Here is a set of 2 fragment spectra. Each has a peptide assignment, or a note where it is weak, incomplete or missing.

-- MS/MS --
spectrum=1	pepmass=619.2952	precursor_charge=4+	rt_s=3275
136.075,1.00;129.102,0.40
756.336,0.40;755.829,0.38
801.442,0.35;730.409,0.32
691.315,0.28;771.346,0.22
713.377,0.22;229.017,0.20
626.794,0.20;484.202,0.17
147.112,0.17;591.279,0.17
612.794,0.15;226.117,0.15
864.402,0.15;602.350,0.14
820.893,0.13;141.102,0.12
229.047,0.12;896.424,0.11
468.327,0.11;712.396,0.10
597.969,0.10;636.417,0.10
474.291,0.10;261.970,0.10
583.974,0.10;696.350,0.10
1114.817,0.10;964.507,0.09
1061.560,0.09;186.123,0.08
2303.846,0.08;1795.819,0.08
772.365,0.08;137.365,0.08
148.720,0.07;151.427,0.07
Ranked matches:
  (cam)-KFC(cam)DYGKAPGAEEYAQQDVLK [0.55]
  K(cam)FC(cam)DYGKAPGAEEYAQQDVLK [0.20]
  KFC(cam)DYGK(cam)APGAEEYAQQDVLK [0.05]
  KFC(cam)D(cam)YGKAPGAEEYAQQDVLK [0.05]
What each peak is (first sequence):
y1-H2O	129.102
imm. Y	136.075
y1	147.112
b1	186.123
int(APG)	226.117
y4	474.291
int(PGAEE)	484.202
b10^2	591.279
y5	602.350
b11^2	626.794
b12^2	691.315
y6-H2O	712.396
y6-NH3	713.377
y6	730.409
b13^2	755.829
b13^2 13C	756.336
y7	801.442
y8	964.507

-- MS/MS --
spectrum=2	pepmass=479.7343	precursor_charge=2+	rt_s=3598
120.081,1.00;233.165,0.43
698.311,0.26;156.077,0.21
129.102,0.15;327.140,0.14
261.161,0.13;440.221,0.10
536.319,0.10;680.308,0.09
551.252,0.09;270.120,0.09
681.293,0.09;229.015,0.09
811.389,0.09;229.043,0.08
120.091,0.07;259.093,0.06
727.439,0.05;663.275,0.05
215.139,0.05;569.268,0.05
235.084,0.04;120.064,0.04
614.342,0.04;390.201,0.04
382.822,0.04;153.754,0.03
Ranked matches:
  FLEELGNH [0.99]
What each peak is:
imm. F	120.081
y1	156.077
a2	233.165
int(EE)	259.093
b2	261.161
y2	270.120
y3	327.140
b3	390.201
y4	440.221
y5-H2O	551.252
y5	569.268
y6-H2O	680.308
y6-NH3	681.293
y6	698.311
y7	811.389

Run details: Source species: Homo sapiens. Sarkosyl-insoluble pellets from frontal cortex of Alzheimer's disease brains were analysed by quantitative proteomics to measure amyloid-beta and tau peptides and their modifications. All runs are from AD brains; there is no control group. Digestion of the proteins employed Lys-N. MS/MS on Orbitrap Eclipse, fragmentation by HCD.